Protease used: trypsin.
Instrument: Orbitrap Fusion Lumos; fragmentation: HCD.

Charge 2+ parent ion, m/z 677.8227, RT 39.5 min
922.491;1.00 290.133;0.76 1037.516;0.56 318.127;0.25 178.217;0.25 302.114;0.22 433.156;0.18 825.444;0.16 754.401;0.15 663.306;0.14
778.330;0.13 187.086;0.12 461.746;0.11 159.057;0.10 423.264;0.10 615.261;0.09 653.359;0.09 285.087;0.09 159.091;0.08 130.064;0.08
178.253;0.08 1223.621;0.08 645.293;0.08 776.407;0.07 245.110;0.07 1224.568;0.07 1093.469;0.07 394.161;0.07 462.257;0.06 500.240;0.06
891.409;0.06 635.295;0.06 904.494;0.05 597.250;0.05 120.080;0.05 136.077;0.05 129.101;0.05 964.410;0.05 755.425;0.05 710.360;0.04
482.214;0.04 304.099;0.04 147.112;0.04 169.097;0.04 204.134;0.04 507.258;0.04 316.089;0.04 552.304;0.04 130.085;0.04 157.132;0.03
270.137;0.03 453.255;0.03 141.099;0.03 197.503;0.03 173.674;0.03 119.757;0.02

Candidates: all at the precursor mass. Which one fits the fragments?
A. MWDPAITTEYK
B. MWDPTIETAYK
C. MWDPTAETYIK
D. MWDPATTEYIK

Which one? D, MWDPATTEYIK. The matched b and y ions number 8 for A, 7 for B, 9 for C and 11 for D.

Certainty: 0.99
Peak labels: y1-H2O 129.101, y1-NH3 130.085, Imm-Y 136.077, y1 147.112, Imm-W 159.091, internal PA 169.097, a2 290.133, internal WD 302.114, b2 318.127, internal TEY 394.161, y3 423.264, b3 433.156, y8(2+) 461.746, internal PATTE 500.240, y4 552.304, y5 653.359, y6 754.401, y7 825.444, y8-H2O 904.494, y8 922.491, y9 1037.516